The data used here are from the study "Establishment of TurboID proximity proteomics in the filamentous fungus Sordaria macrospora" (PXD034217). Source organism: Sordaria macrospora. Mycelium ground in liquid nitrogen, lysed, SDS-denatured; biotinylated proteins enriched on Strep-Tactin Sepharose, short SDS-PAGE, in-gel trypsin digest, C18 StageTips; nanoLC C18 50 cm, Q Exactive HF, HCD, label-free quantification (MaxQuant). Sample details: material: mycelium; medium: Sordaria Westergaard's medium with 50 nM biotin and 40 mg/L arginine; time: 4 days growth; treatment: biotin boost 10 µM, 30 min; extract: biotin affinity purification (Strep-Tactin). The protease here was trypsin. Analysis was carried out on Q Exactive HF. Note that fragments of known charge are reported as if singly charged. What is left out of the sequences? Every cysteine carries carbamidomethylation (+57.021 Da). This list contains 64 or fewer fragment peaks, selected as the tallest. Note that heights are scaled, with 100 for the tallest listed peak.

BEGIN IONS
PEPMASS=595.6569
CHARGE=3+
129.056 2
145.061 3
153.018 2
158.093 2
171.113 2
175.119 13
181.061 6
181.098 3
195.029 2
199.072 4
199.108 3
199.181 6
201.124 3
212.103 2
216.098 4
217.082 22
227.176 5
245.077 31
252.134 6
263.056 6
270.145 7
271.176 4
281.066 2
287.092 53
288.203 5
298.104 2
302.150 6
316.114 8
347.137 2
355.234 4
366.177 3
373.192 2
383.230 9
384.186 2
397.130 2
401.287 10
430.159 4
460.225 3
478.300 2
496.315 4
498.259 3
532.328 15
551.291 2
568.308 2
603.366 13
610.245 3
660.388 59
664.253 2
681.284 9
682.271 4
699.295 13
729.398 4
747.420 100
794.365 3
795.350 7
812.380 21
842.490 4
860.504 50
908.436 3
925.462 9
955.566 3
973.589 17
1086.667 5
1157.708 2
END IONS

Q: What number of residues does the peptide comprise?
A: 17 residues long.

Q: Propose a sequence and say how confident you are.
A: DEANPTALLLSGAMLLR
Assignment confidence: high

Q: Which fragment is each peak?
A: 145.061 [int SG], 158.093 [y1-NH3], 171.113 [int PT-CO], 175.119 [y1], 181.098 [int PT-H2O], 199.108 [int PT], 199.181 [int LL-CO], 201.124 [int LS], 212.103 [int NP], 216.098 [int SGA], 217.082 [a2], 227.176 [int LL], 245.077 [b2], 252.134 [int PTA-H2O], 270.145 [int PTA], 271.176 [y2-NH3], 288.203 [y2], 298.104 [b3-H2O], 316.114 [b3], 347.137 [int SGAM], 373.192 [int GAML], 383.230 [int PTAL], 384.186 [int ANPT], 401.287 [y3], 430.159 [b4], 496.315 [int PTALL], 532.328 [y4], 603.366 [y5], 610.245 [b6-H2O], 660.388 [y6], 681.284 [b7-H2O], 682.271 [b7-NH3], 699.295 [b7], 747.420 [y7], 794.365 [b8-H2O], 795.350 [b8-NH3], 812.380 [b8], 842.490 [y8-H2O], 860.504 [y8], 908.436 [b9-NH3], 925.462 [b9], 973.589 [y9], 1086.667 [y10], 1157.708 [y11]